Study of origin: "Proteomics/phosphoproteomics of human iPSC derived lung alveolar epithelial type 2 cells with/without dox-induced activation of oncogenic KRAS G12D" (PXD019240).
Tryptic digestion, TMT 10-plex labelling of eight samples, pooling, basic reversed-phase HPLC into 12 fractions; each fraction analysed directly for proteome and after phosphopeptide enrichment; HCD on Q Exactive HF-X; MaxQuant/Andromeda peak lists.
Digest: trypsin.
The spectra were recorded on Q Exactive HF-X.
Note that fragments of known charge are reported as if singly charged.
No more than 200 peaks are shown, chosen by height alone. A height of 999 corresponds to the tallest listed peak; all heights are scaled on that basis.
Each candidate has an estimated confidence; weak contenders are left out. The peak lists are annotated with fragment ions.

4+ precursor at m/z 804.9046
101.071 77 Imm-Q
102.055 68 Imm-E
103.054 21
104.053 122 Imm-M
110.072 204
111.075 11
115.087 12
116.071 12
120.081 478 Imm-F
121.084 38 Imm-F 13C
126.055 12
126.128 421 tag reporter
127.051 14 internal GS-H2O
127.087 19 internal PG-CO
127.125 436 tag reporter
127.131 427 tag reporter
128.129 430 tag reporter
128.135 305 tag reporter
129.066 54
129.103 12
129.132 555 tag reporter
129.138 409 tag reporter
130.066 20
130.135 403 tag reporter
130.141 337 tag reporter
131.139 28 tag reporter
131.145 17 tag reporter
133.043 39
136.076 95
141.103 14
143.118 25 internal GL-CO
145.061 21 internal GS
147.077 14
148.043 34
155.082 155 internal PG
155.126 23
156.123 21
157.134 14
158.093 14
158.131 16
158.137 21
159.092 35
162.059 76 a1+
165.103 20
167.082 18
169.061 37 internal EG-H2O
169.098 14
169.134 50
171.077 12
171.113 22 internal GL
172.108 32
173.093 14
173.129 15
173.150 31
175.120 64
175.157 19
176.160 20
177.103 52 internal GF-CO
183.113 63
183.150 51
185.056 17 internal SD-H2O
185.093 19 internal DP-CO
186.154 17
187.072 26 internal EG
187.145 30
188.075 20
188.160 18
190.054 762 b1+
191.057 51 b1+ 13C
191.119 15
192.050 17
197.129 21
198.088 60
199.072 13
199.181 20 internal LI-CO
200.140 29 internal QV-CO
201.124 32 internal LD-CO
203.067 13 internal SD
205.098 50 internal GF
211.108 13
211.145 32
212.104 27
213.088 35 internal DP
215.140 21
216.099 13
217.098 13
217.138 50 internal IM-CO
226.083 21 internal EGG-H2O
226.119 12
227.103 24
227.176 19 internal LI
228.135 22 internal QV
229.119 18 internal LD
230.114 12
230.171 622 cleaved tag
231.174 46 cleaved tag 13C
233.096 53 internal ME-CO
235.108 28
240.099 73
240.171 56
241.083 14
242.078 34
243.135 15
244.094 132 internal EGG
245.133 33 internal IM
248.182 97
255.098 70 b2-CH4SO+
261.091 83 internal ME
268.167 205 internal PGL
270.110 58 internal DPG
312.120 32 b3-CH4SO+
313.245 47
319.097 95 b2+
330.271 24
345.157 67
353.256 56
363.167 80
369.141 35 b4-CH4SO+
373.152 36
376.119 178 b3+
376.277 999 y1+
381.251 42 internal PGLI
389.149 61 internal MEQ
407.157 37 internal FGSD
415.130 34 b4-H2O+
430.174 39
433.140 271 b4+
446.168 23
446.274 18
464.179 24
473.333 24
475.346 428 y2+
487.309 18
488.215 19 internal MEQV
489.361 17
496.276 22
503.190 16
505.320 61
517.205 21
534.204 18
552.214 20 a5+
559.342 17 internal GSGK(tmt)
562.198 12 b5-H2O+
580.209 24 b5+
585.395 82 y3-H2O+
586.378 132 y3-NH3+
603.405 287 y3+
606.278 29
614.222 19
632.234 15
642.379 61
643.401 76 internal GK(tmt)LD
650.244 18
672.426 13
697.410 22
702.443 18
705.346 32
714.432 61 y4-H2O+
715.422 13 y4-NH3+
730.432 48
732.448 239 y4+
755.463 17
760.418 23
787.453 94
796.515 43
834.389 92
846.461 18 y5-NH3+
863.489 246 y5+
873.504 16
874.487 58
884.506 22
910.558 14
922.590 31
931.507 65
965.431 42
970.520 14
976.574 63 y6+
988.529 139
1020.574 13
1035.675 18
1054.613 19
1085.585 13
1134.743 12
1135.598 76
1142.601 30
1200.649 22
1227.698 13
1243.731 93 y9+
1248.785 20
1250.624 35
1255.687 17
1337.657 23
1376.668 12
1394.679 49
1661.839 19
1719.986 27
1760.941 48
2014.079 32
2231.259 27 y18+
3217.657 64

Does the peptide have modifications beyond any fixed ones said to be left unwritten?
Yes, the peptide bears acetylation on the N-terminus, oxidation on M1, a TMT 6/10/11-plex tag on K16 and a TMT 6/10/11-plex tag on K27.

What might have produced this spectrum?
(ac)-M(ox)EGGFGSDFGGSGSGK(tmt)LDPGLIMEQVK(tmt)
ID confidence: high

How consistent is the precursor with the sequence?
The mass error is +0.3 ppm, as the calculated m/z is 804.9044.

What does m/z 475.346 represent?
m/z 475.346 is due to y2+, that is, the last 2 residues (VK), charge 1+.